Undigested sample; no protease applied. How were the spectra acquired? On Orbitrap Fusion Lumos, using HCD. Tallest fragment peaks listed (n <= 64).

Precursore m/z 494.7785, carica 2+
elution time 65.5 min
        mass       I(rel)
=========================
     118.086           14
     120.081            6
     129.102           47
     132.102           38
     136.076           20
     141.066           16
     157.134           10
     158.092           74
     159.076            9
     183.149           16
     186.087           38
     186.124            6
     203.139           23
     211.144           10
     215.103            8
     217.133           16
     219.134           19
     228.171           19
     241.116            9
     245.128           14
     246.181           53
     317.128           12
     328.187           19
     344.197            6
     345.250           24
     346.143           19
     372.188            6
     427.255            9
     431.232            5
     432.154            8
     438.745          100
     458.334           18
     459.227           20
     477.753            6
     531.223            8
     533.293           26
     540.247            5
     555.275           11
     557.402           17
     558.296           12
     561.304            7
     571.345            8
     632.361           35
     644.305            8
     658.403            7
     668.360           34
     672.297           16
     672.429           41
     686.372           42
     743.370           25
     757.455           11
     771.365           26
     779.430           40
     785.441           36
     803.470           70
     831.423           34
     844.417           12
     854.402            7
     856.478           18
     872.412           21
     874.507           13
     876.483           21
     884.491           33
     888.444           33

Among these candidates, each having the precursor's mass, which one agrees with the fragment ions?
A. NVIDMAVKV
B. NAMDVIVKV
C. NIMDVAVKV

B, which is NAMDVIVKV. b and y ions that find a matching peak: 6 for A, 14 for B and 6 for C.

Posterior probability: 0.99
Peak labels:
ion	m/z
y1	118.086
a2	158.092
b2	186.087
y2-18	228.171
y2	246.181
b3	317.128
int DVI	328.187
y3	345.250
int MDV	346.143
int DVIV	427.255
b4	432.154
y4	458.334
int MDVI	459.227
b5	531.223
y5	557.402
b6	644.305
y6	672.429
b7	743.370
y7	803.470
y8	874.507
Probably co-isolated: LPFVGKESI, charge 2, m/z 495.29; its peaks: y1 132.102, b2 211.144, y2 219.134, y5 533.293, y6 632.361, y7 779.430, y8 876.483